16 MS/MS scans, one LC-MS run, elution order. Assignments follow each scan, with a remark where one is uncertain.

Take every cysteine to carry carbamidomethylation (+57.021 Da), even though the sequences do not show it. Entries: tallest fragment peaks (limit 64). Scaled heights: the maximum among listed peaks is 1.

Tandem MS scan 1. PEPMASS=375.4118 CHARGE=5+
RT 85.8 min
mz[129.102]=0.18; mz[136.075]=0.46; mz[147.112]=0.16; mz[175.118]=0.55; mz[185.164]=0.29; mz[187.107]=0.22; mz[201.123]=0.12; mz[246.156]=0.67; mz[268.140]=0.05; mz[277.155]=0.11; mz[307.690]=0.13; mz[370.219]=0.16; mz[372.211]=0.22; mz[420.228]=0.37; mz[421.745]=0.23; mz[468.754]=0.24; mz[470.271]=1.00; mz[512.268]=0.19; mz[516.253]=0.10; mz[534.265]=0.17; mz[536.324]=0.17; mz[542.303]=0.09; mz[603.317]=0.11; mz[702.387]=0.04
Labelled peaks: 136.075 = Y immonium | 175.118 = y1 | 307.690 = y5^2 | 370.219 = b4 | 372.211 = y6^2 | 421.745 = y7^2 | 470.271 = y8^2 | 542.303 = b6
Assignment: RVGGATYQVPVEVRPSR isolated at M+2
Match probability: 0.90
Modifications: none
Bond coverage: 7 of 16
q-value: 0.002

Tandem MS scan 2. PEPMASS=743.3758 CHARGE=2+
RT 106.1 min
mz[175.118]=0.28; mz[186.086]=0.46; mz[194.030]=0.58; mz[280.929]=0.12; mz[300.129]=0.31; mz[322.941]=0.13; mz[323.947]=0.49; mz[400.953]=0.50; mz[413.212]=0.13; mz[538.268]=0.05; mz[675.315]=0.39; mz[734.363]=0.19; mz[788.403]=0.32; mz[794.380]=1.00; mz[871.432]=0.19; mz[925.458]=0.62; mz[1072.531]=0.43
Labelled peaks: 175.118 = y1 | 186.086 = b2 | 300.129 = b3 | 413.212 = b4 | 675.315 = y5 | 734.363 = p-NH3^2 | 788.403 = y6 | 925.458 = y7 | 1072.531 = y8
Assignment: NANLFHLHYAER isolated at M+1
Match probability: 0.99
Modifications: none
Bond coverage: 7 of 11
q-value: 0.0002

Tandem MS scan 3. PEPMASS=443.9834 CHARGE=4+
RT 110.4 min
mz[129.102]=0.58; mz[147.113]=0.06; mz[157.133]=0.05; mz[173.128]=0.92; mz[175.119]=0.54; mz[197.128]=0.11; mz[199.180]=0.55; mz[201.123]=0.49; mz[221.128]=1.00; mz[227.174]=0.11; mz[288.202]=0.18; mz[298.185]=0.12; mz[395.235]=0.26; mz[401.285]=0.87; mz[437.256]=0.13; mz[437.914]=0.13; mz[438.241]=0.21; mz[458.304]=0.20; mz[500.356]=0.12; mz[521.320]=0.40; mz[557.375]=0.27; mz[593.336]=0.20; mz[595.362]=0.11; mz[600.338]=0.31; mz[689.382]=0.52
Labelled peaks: 175.119 = y1 | 199.180 = a2 | 227.174 = b2 | 288.202 = y2 | 401.285 = y3 | 500.356 = y4 | 557.375 = y5
Assignment: LLDEGRAGENCGVLLR isolated at M+1
Match probability: 0.90
Modifications: only the fixed ones
Bond coverage: 6 of 15
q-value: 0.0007

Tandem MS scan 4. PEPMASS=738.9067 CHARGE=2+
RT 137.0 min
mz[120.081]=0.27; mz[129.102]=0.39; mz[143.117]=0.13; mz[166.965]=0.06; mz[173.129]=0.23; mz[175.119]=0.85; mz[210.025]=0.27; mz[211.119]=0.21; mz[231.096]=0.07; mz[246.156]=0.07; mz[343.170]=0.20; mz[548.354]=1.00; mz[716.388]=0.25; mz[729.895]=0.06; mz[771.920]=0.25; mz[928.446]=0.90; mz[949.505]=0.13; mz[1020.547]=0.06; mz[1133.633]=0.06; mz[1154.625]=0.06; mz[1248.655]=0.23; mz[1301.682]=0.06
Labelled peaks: 120.081 = F immonium | 175.119 = y1 | 211.119 = b2-NH3 | 343.170 = b3 | 548.354 = y4 | 729.895 = p-NH3^2 | 928.446 = b9 | 949.505 = y8 | 1020.547 = y9 | 1133.633 = y10 | 1154.625 = b11 | 1248.655 = y11 | 1301.682 = b12
Assignment: ARDLAGQTDLLFR isolated at M+1
Match probability: 0.99
Modifications: none
Bond coverage: 7 of 12
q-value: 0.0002

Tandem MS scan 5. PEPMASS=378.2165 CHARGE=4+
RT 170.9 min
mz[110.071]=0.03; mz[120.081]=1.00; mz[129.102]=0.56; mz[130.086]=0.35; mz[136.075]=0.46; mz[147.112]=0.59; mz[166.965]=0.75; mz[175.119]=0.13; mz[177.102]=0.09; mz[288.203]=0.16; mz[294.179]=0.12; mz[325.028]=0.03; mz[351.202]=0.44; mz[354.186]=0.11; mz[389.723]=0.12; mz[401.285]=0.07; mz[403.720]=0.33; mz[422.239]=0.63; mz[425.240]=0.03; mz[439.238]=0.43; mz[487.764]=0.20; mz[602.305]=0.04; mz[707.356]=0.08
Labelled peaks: 110.071 = H immonium | 120.081 = F immonium | 129.102 = y1-H2O | 130.086 = y1-NH3 | 147.112 = y1 | 294.179 = y2 | 351.202 = y3 | 354.186 = b5^2 | 403.720 = b6^2 | 422.239 = y4 | 439.238 = b7^2 | 487.764 = b8^2
Assignment: FKFFHVAPLAGFK isolated at M+1
Match probability: 0.99
Modifications: none
Bond coverage: 8 of 12
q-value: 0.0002

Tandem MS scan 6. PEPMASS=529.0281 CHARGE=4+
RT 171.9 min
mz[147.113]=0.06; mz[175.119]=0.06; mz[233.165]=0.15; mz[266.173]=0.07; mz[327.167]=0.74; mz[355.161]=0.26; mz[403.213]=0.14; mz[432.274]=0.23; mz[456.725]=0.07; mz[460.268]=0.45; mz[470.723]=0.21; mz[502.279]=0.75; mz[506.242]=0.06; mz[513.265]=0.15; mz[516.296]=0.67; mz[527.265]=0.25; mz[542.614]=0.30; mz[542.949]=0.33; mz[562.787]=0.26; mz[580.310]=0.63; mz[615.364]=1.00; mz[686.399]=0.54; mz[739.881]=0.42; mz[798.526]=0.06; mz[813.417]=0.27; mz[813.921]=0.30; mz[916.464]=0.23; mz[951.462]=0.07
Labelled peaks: 175.119 = y1 | 355.161 = b4-H2O | 403.213 = y3 | 502.279 = y4 | 542.614 = y13^3 | 542.949 = y13^3 isotope | 580.310 = y14^3 | 615.364 = y5 | 686.399 = y6 | 739.881 = y12^2 | 813.417 = y13^2 | 813.921 = y13^2 isotope
Assignment: ESGVLFWRPTDHALVMPR isolated at M+2
Match probability: 0.90
Modifications: none
Bond coverage: 8 of 17
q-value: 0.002

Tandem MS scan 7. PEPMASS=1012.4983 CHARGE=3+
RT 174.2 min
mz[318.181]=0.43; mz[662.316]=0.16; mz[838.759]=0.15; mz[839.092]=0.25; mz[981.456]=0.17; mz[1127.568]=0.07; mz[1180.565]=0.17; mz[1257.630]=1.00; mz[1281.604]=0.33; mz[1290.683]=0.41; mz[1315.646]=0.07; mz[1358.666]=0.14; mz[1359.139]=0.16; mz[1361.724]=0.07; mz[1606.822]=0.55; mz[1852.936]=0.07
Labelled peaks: 318.181 = b3 | 662.316 = int(PYGSEK) | 981.456 = y8 | 1127.568 = y20^2 | 1180.565 = y10 | 1257.630 = y22^2 | 1281.604 = y11 | 1358.666 = y24^2 | 1852.936 = y16
Assignment: GFLSDPYGSEKPLFTITAQNADQYKDK isolated at M+2
Match probability: 0.90
Modifications: none
Bond coverage: 7 of 26
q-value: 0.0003

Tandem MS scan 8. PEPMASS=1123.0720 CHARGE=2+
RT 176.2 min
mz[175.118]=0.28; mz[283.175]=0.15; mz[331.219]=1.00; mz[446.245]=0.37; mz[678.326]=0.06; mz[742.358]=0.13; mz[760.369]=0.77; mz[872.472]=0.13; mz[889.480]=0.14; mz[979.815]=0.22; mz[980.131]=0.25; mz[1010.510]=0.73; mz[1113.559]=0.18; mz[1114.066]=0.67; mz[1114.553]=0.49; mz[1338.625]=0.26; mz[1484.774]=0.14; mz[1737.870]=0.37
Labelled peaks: 175.118 = y1 | 331.219 = y2 | 446.245 = y3 | 678.326 = y12^2 | 742.358 = y6-H2O | 760.369 = y6 | 889.480 = b10 | 1113.559 = p-H2O^2 | 1114.066 = p-NH3^2 | 1338.625 = y12-NH3 | 1484.774 = b16
Assignment: VSAGSVFGALPLNVGDQADDRR isolated at M+1
Match probability: 0.60

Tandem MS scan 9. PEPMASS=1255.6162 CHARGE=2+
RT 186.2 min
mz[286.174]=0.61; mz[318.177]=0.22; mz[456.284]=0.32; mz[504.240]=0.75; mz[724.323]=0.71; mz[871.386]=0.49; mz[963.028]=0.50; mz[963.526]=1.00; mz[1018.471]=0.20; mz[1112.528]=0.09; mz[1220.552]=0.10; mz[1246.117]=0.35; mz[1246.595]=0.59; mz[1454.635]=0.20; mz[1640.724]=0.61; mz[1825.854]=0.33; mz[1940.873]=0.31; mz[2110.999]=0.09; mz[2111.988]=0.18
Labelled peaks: 286.174 = b3 | 318.177 = y3 | 456.284 = b5 | 504.240 = y5 | 724.323 = y7 | 871.386 = y8 | 1018.471 = y9 | 1112.528 = y21^2 | 1220.552 = y11 | 1246.117 = p-H2O^2 | 1246.595 = p-NH3^2 | 1454.635 = y13 | 1640.724 = y15 | 1825.854 = y17 | 1940.873 = y18 | 2110.999 = y20 | 2111.988 = y20 isotope
Assignment: TAILGIDGKGEYATTFFGYGENGK isolated at M+1
Match probability: 0.99
Modifications: none
Bond coverage: 13 of 23
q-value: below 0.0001

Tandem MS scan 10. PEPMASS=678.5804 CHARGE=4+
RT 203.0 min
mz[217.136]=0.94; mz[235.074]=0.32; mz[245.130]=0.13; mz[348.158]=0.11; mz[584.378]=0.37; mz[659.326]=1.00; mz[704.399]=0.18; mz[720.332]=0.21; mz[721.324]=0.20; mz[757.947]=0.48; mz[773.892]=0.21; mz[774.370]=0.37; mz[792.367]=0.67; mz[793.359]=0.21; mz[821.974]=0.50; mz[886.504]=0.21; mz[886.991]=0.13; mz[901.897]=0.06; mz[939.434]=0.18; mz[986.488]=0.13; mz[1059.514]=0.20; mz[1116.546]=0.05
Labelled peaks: 217.136 = a2 | 235.074 = int(SM(ox)) | 245.130 = b2 | 348.158 = int(LSM(ox)) | 659.326 = y5 | 773.892 = y12^2 | 1059.514 = y17^2
Assignment: MLSM(ox)LFETGHPWLTFKDPCNLR isolated at M+2
Match probability: 0.40
Alternatives: M(ox)LSMLFETGHPWLTFKDPCNLR isolated at M+2, 0.20
The fragments leave the site open.

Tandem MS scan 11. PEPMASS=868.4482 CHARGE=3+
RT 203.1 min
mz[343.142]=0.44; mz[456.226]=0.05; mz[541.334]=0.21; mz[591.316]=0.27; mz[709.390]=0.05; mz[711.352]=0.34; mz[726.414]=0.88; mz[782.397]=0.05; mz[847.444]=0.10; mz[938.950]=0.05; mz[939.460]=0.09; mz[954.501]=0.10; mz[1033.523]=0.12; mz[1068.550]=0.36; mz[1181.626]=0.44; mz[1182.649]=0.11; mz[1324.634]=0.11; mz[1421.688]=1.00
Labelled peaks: 343.142 = int(PMN) | 456.226 = int(PMNL) | 541.334 = b5 | 591.316 = b11^2 | 709.390 = b7-NH3 | 711.352 = y12^2 | 726.414 = b7 | 847.444 = y7 | 938.950 = y16^2 | 939.460 = y16^2 isotope | 954.501 = b9 | 1033.523 = y8 | 1068.550 = b10 | 1181.626 = b11 | 1324.634 = y11 | 1421.688 = y12
Assignment: KAELVGQPMNLPSGFWDNHLHLV isolated at M+1
Match probability: 0.90
Modifications: none
Bond coverage: 8 of 22
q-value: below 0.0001

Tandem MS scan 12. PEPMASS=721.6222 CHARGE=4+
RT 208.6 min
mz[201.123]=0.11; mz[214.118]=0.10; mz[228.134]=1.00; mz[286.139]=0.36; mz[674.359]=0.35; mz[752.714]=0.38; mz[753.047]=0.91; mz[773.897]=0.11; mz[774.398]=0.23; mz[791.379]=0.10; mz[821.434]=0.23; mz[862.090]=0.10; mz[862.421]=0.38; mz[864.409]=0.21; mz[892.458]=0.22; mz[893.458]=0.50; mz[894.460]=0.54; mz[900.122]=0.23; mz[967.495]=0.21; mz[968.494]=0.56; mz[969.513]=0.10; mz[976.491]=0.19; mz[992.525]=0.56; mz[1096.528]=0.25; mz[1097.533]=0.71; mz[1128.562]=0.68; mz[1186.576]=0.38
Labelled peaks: 674.359 = y5 | 752.714 = y18^3 | 753.047 = y18^3 isotope | 821.434 = y6 | 862.090 = y21^3 | 862.421 = y21^3 isotope | 894.460 = y14^2 | 968.494 = y7 | 1097.533 = y8 | 1128.562 = y18^2
Assignment: AIINVDPAHYAIYSQKEFFWNNIK isolated at M+2
Match probability: 0.85
Modifications: none
Bond coverage: 7 of 23
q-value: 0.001

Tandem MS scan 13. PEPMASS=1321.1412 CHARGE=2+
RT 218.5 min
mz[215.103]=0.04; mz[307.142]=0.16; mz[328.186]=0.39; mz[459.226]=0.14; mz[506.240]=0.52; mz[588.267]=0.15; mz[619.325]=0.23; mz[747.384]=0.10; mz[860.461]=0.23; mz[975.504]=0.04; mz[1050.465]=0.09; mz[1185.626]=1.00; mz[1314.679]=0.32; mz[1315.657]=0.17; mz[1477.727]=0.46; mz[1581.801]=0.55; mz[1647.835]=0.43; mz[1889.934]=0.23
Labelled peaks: 215.103 = b2 | 307.142 = y2 | 328.186 = b3 | 459.226 = b4 | 506.240 = y4 | 588.267 = b5 | 619.325 = y5 | 747.384 = y6 | 860.461 = y7 | 975.504 = y8 | 1050.465 = b10 | 1185.626 = y10 | 1314.679 = y11 | 1477.727 = y12 | 1647.835 = y14 | 1889.934 = y17
Assignment: DVLMEYGGQGLYEPLDLQIAQCK isolated at M+1
Match probability: 0.99
Modifications: only the fixed ones
Bond coverage: 16 of 22
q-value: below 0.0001

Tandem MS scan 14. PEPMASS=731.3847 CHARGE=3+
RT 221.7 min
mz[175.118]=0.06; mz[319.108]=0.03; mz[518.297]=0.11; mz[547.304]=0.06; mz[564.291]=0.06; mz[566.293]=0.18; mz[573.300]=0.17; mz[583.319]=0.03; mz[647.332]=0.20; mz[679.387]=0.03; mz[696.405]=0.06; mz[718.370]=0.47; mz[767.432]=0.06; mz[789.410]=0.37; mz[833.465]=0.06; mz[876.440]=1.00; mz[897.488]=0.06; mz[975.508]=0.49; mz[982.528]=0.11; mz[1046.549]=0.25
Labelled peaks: 175.118 = y1 | 518.297 = y4 | 566.293 = b5-NH3 | 583.319 = b5 | 647.332 = y5 | 696.405 = b6 | 718.370 = y6 | 767.432 = b7 | 789.410 = y7 | 876.440 = y8 | 975.508 = y9 | 982.528 = b9 | 1046.549 = y10
Assignment: QNLNLLATNYAVSAAEETLR isolated at M+1
Match probability: 0.99
Modifications: none
Bond coverage: 12 of 19
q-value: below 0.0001

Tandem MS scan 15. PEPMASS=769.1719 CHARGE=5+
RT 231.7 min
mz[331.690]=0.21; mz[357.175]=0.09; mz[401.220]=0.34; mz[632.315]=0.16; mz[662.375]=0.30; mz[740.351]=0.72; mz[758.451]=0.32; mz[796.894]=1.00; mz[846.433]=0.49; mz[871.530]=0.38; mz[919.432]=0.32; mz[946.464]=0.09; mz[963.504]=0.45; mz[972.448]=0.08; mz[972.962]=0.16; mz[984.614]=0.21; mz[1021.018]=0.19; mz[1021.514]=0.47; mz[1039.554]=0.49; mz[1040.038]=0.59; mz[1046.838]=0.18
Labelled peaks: 331.690 = y5^2 | 632.315 = y10^2 | 662.375 = y5 | 740.351 = y12^2 | 796.894 = y13^2 | 846.433 = y14^2
Assignment: EFGIEQGLMTTIHAYTNDQVLTDVYHSDPYRAR isolated at M+1
Match probability: 0.55

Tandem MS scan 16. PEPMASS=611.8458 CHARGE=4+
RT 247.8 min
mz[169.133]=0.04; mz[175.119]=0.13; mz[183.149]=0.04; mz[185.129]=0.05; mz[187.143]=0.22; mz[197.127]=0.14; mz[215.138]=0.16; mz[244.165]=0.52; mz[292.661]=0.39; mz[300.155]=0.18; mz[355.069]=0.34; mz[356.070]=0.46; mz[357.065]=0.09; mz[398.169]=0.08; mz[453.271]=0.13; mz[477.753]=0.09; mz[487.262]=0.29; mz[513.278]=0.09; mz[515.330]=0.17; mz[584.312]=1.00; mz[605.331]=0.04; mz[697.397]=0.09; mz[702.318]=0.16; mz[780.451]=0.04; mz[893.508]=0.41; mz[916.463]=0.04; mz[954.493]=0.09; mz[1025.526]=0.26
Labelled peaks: 169.133 = int(PV-CO) | 175.119 = y1 | 185.129 = int(IA) | 197.127 = int(PV) | 292.661 = b5^2 | 300.155 = int(DIA) | 477.753 = b9^2 | 487.262 = y5 | 513.278 = int(NRIE) | 584.312 = b5 | 605.331 = b12^2 | 697.397 = y7 | 893.508 = y9 | 954.493 = b9 | 1025.526 = b10
Assignment: ANRIEDIAAAIAIDLPVLPPSGAR isolated at M+1
Match probability: 0.90
Modifications: none
Bond coverage: 8 of 23
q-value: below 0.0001

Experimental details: The sample was prepared from Pseudomonas putida KT2440. Experimental condition: strain: PaW85 (KT2440 isogenic); material: whole cells; genotype: rluA deletion; medium: M9 glucose + casamino acids; time: mid-log phase. Proteins were cut into peptides with trypsin. The peptides were measured on LTQ Orbitrap XL.